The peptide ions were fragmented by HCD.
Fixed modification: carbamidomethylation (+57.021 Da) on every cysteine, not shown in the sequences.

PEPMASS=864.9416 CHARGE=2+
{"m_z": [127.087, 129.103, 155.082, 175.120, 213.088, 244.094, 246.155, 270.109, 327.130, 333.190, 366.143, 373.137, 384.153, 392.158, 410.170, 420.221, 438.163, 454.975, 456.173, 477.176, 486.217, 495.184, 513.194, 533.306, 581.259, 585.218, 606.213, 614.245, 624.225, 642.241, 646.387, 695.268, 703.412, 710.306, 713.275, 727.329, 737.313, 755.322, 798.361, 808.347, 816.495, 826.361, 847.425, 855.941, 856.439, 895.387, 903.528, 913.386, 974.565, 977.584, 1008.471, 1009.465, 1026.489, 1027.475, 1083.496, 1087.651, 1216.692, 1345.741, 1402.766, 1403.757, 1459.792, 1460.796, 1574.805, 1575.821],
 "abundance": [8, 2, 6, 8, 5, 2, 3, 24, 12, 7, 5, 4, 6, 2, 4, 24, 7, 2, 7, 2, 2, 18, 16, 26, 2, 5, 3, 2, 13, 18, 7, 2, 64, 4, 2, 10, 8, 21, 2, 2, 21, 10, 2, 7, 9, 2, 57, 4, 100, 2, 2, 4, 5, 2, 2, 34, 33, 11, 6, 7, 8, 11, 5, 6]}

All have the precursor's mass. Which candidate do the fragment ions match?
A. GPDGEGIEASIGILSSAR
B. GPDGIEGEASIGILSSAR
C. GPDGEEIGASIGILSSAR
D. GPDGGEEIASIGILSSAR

D
Matched b and y ions stand at 24 for A, 21 for B, 23 for C and 26 for D.

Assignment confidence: 99%
Assignments:
175.120 y1
246.155 y2
333.190 y3
420.221 y4
533.306 y5
646.387 y6
703.412 y7
816.495 y8
903.528 y9
974.565 y10
1087.651 y11
1216.692 y12
1345.741 y13
1402.766 y14
1459.792 y15
1574.805 y16
155.082 b2
270.109 b3
327.130 b4
384.153 b5
513.194 b6
642.241 b7
755.322 b8
826.361 b9
913.386 b10
1083.496 b12
366.143 b5-H2O
495.184 b6-H2O
624.225 b7-H2O
737.313 b8-H2O
808.347 b9-H2O
895.387 b10-H2O
1008.471 b11-H2O
127.087 a2
614.245 a7
727.329 a8
798.361 a9
855.941 parent-H2O++
856.439 parent-NH3++
213.088 int. PD
244.094 int. GGE
373.137 int. GGEE
456.173 int. PDGGE
585.218 int. PDGGEE
1460.796 y15 isotope
1575.821 y16 isotope